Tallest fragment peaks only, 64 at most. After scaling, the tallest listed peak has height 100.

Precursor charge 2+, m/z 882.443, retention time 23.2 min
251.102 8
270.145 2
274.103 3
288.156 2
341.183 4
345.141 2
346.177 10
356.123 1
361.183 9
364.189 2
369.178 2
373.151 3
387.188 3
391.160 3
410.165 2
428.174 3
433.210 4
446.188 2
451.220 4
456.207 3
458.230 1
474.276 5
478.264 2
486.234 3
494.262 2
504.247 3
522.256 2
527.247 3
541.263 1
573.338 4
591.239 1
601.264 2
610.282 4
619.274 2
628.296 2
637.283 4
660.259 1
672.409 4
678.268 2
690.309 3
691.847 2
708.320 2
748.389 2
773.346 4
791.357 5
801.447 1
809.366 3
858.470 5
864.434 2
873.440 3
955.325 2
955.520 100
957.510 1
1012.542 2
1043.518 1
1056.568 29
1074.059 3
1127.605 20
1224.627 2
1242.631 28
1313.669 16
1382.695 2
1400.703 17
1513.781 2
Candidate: YSLSADATPGEVVIGER (prob. 99%)
Modifications: none; Calculated mass: 1762.8737 Da; Explained intensity: 83%; Cleavages seen: 12 of 16; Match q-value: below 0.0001; Protein: Lipoprotein (MXAN_6574, Q1CY27); Taxon: Myxococcus xanthus
Fragment annotation:
m/z 251.102: b2
m/z 270.145: ATP internal
m/z 274.103: SAD internal
m/z 288.156: SLS internal
m/z 345.141: SADA internal
m/z 346.177: b3-H2O
m/z 361.183: y3
m/z 364.189: b3
m/z 387.188: LSAD internal
m/z 433.210: b4-H2O
m/z 451.220: b4
m/z 478.264: y9^2
m/z 494.262: a5
m/z 504.247: b5-H2O
m/z 522.256: b5
m/z 573.338: y5
m/z 619.274: b6-H2O
m/z 637.283: b6
m/z 672.409: y6
m/z 690.309: b7-H2O
m/z 691.847: y14-H2O^2
m/z 708.320: b7
m/z 748.389: y15-H2O^2
m/z 791.357: b8-H2O
m/z 801.447: y7
m/z 809.366: b8
m/z 858.470: y8
m/z 873.440: precursor-H2O^2
m/z 955.520: y9
m/z 1056.568: y10
m/z 1127.605: y11
m/z 1224.627: y12-H2O
m/z 1242.631: y12
m/z 1313.669: y13
m/z 1382.695: y14-H2O
m/z 1400.703: y14
m/z 1513.781: y15

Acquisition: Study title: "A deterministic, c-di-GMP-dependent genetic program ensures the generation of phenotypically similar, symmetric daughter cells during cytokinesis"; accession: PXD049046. Species of origin: Myxococcus xanthus. Sample conditions: material: cells; treatment: biotin 100 µM and cephalexin 35 µg/ml; time: 4 h; medium: 1% CTT liquid medium; extract: streptavidin enrichment of biotinylated proteins, on-bead tryptic digest. Proteolysis was carried out with trypsin. Precursors were fragmented using HCD; instrument: Orbitrap Exploris 480.